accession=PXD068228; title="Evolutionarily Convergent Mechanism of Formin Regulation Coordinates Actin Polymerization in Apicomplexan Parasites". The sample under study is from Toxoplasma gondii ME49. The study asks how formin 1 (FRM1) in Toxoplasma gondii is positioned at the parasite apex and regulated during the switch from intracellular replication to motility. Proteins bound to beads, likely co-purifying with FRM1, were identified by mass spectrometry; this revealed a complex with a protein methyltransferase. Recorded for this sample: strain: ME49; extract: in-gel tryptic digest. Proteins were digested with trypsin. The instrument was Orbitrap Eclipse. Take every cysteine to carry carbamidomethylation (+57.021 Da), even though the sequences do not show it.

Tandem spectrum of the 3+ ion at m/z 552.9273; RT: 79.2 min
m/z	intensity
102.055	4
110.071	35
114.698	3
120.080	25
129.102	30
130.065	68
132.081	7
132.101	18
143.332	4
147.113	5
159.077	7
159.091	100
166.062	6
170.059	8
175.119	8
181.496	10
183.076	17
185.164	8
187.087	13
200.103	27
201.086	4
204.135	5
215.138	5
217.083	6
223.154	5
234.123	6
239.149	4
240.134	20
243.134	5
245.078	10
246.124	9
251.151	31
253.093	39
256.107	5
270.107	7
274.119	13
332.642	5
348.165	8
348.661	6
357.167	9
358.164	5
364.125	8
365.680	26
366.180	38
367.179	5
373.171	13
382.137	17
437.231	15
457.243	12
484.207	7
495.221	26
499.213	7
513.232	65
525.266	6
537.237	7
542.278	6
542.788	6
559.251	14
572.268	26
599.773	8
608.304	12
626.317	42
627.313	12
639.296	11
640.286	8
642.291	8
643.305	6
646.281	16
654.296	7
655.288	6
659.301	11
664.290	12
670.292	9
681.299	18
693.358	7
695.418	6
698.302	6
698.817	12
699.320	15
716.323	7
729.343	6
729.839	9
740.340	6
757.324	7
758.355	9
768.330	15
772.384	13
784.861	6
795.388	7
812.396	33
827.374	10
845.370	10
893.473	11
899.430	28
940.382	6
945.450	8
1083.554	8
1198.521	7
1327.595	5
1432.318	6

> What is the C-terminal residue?
L/I = leucine or isoleucine.

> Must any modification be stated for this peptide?
No, nothing to report.

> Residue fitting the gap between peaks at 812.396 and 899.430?
For a gap of 87.034, the match is serine (S), with residue mass 87.032.

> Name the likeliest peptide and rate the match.
- AQKEDWSWLHDEL | 0.99

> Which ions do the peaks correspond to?
159.09  immonium W
513.23  y4
626.32  y5
366.18  LHD internal
110.07  immonium H
812.40  y6
899.43  y7
200.10  b2
495.22  y4-H2O
572.27  b5
132.10  y1
183.08  b2-NH3
382.14  HDE internal
437.23  WLH internal
699.32  b11(2+) 13C
559.25  KEDW internal
373.17  KED internal
457.24  b4
608.30  y5-H2O
698.82  b11(2+)
827.37  b7-H2O
845.37  b7
758.36  b6
729.84  y11(2+) 13C
364.13  HDE-H2O internal
740.34  b6-H2O
729.34  y11(2+)
784.86  y12-NH3(2+)
243.13  y2-H2O
358.16  y3-H2O
102.06  immonium E

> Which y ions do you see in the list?
y1, y4, y5, y6, y7 and y11.